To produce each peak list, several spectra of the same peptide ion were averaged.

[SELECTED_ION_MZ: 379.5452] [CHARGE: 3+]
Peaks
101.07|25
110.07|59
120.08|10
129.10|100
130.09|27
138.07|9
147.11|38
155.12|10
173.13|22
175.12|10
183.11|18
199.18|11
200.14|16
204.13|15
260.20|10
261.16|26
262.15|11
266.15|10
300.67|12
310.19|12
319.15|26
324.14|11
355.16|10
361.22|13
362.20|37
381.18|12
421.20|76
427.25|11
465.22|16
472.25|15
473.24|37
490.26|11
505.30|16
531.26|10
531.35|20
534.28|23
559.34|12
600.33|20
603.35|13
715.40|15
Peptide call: PWHILQTGGK [99%]
Chemical formula: C53H81N15O13
Intensity explained: 61%
Protein match: NADPH-dependent aldehyde reductase YqhD (yqhD, Q46856)
Residues: 116-125
Order not fixed by the main ion series: P1-W2
Annotation: y1-H2O = 129.10, b3 = 421.20, H immonium = 110.07, y1 = 147.11, y4 = 362.20, y5-NH3 = 473.24, y1-NH3 = 130.09, y3 = 261.16, Q immonium = 101.07, b4 = 534.28, y2 = 204.13, y5-H2O = 472.25, y6 = 603.35, internal WH = 324.14, y8++ = 427.25, y5 = 490.26

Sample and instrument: Origin (species): Escherichia coli. Method used for fragmentation: HCD.